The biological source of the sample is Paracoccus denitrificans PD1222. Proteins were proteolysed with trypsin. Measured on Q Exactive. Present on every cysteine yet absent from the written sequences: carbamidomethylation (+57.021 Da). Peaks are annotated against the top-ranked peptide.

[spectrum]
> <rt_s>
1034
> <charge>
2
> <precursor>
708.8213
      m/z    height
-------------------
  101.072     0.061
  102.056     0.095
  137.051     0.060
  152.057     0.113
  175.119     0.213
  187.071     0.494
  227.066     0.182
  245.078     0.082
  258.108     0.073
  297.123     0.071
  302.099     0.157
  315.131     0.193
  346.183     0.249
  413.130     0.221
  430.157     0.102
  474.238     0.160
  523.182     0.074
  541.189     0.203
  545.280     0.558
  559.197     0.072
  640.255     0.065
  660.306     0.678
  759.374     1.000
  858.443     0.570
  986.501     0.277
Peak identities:
175.119  y1
346.183  y3
474.238  y4
545.280  y5
660.306  y6
759.374  y7
858.443  y8
986.501  y9
245.078  b2
302.099  b3
559.197  b5
227.066  b2-H2O
413.130  b4-H2O
541.189  b5-H2O
640.255  b6-H2O
102.056  a1
187.071  internal GE
258.108  internal EQ
315.131  internal GEQ
430.157  internal DGEQ
101.072  Imm-Q
Candidates, best first:
- EDGEQVVDAQGNR - firm, 99%
Molecular formula: C55H89N19O25; Calculated monoisotopic mass: 1415.6277 Da; Explained intensity: 95%; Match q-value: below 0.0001; Order not fixed by the main ion series: E1-D2, G11-N12